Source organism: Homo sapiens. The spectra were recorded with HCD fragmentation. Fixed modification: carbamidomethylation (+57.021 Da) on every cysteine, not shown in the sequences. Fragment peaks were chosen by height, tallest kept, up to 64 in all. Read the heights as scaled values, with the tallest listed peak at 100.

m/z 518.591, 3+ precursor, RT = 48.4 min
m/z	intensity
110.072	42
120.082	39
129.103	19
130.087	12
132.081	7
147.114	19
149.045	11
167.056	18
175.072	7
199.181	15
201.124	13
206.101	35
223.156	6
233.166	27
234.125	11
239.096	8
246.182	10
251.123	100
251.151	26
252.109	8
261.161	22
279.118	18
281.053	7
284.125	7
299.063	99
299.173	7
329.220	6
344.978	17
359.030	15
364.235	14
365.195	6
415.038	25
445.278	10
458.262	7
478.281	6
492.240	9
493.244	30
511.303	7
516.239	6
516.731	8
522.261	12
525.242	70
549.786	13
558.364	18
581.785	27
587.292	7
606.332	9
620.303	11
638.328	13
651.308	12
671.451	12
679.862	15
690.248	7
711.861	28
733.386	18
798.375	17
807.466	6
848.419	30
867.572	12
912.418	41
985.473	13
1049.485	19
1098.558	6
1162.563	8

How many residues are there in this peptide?
The peptide is 12 residues long.

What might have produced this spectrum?
MFILHNFEEM(ox)VK 0.99

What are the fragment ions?
immonium H = 110.072, immonium F = 120.082, y1-H2O = 129.103, y1-NH3 = 130.087, y1 = 147.114, LH-CO internal = 223.156, FI-CO internal = 233.166, y2 = 246.182, a2 = 251.123, LH internal = 251.151, HN internal = 252.109, FI internal = 261.161, b2 = 279.118, y3-CH4SO = 329.220, ILH internal = 364.235, LHN internal = 365.195, y4-CH4SO = 458.262, ILHN internal = 478.281, y8-CH4SO²⁺ = 493.244, FILH internal = 511.303, y8-H2O²⁺ = 516.239, y8-NH3²⁺ = 516.731, y4 = 522.261, y8²⁺ = 525.242, y9-CH4SO²⁺ = 549.786, y9²⁺ = 581.785, y10-CH4SO²⁺ = 606.332, y10²⁺ = 638.328, y5 = 651.308, y11-CH4SO²⁺ = 679.862, y11²⁺ = 711.861, y6 = 798.375, y7-CH4SO = 848.419, y7 = 912.418, y8-CH4SO = 985.473, y8 = 1049.485, y9-CH4SO = 1098.558, y9 = 1162.563

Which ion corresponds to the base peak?
It is a2 at m/z 251.123: the first 2 residues (MF), charge 1+, minus CO.